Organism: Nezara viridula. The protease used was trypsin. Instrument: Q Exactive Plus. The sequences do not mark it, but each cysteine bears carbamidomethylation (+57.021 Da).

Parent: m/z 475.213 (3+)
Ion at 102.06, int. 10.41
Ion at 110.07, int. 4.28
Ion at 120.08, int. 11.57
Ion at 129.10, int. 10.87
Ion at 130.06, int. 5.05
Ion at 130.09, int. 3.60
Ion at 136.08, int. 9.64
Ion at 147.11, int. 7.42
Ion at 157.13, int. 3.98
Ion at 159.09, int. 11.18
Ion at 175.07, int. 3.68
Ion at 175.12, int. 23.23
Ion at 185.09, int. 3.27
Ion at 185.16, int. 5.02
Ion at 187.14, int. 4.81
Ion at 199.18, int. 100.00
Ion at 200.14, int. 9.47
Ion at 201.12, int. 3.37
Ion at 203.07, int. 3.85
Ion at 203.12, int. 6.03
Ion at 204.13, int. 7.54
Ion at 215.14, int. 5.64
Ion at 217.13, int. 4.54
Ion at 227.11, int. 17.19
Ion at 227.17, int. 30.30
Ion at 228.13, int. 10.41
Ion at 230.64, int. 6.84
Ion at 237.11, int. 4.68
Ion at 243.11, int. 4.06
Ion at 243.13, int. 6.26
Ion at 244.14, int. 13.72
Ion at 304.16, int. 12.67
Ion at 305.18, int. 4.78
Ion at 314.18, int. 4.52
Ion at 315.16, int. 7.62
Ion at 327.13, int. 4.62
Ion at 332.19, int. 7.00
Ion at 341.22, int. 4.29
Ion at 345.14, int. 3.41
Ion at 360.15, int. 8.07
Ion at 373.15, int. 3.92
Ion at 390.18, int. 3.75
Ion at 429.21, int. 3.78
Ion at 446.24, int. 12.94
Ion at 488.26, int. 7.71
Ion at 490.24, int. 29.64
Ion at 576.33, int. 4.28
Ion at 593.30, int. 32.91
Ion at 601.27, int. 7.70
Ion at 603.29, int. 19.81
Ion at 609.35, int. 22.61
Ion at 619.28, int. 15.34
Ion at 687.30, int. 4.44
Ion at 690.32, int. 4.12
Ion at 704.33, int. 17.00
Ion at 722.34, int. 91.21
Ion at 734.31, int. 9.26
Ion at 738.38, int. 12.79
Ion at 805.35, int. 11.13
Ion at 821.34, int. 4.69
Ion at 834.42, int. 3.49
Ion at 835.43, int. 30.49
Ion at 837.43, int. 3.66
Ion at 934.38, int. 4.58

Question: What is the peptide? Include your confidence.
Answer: SRPFDSDEWER (99%)

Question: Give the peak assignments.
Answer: 175.12 -> y1, 304.16 -> y2, 490.24 -> y3, 619.28 -> y4, 734.31 -> y5, 821.34 -> y6, 244.14 -> b2, 488.26 -> b4, 603.29 -> b5, 690.32 -> b6, 805.35 -> b7, 934.38 -> b8, 237.11 -> y3-NH3^2, 601.27 -> y4-H2O, 227.11 -> b2-NH3, 360.15 -> int. PFD, 102.06 -> Imm-E, 120.08 -> Imm-F, 159.09 -> Imm-W
Further peaks fit a co-eluting peptide: LLEFNQGK/2 at m/z 474.76, with 147.11 -> y1, 204.13 -> y2, 227.17 -> b2, 332.19 -> y3, 446.24 -> y4, 593.30 -> y5, 722.34 -> y6, 835.43 -> y7